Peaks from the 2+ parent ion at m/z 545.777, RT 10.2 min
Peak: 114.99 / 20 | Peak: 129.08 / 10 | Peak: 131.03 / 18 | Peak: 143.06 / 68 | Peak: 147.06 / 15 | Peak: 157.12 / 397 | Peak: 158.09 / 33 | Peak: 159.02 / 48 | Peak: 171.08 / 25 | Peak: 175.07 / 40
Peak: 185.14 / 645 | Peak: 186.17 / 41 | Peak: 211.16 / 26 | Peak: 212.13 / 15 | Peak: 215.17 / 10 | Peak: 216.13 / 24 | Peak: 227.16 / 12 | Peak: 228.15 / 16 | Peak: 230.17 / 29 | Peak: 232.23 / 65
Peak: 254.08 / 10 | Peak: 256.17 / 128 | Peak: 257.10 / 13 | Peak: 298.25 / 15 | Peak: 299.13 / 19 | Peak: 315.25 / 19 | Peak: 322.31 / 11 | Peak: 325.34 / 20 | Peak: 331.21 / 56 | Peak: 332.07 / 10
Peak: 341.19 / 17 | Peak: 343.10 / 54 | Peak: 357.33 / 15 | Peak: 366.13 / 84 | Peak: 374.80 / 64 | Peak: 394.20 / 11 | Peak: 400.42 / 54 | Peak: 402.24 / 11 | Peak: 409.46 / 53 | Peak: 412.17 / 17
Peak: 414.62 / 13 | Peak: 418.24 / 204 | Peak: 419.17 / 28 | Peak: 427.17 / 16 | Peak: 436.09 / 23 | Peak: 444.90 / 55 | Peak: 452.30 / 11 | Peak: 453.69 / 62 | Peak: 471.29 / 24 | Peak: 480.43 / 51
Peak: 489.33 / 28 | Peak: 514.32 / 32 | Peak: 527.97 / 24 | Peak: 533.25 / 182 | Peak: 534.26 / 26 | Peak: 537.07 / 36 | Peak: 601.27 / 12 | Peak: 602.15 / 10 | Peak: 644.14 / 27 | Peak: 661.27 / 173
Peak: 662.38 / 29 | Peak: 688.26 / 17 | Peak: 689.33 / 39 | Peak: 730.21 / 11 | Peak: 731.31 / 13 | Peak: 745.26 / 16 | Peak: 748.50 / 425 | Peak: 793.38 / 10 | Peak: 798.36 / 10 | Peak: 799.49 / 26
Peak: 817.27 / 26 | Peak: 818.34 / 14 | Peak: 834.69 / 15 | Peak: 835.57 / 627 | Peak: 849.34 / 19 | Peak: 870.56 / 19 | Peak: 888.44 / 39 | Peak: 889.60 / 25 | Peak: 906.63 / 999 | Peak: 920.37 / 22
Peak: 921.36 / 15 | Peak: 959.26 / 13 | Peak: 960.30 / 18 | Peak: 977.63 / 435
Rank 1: IAASSQDSVGR (99%)
PTMs: none | Intensity explained: 78% | Cleavages seen: 10 of 10 | Source protein: Delta-1-pyrroline-5-carboxylate synthase (ALDH18A1, P54886) | Measured neutral mass: 1089.539 Da
Explained peaks: a(2) or y(1)-H2O 157.12 | y(1) 175.07 | b(2) 185.14 | y(2) 232.23 | b(3) 256.17 | y(3) 331.21 | b(4) 343.10 | y(7)-H2O^2 or y(7)-NH3^2 366.13 | y(7)^2 374.80 | y(4) 418.24 | y(4) M+1 419.17 | y(9)^2 453.69 | y(10)^2 489.33 | y(5) 533.25 | y(5) M+1 534.26 | y(6) 661.27 | y(6) M+1 662.38 | y(7) 748.50 | y(8)-H2O 817.27 | y(8) 835.57 | y(9) 906.63 | y(10) 977.63

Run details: Species in the dataset: Homo sapiens and Human coronavirus OC43. The study maps the subcellular location of human proteins by immuno-capture of organelles and subcellular structures from HEK293 cells carrying CRISPR-introduced endogenous tags, followed by mass spectrometry. It also profiles how protein localization changes after infection with coronavirus OC43. A centrifugation-based nuclear/organelle/cytosol fractionation complements the immunoprecipitations. The sample: strain: HEK293; material: cells. Enzymatic digestion was performed using trypsin. MS instrument: Orbitrap Fusion Lumos | fragmentation: HCD. Low-resolution MS/MS; allow 0.5 m/z on fragment masses.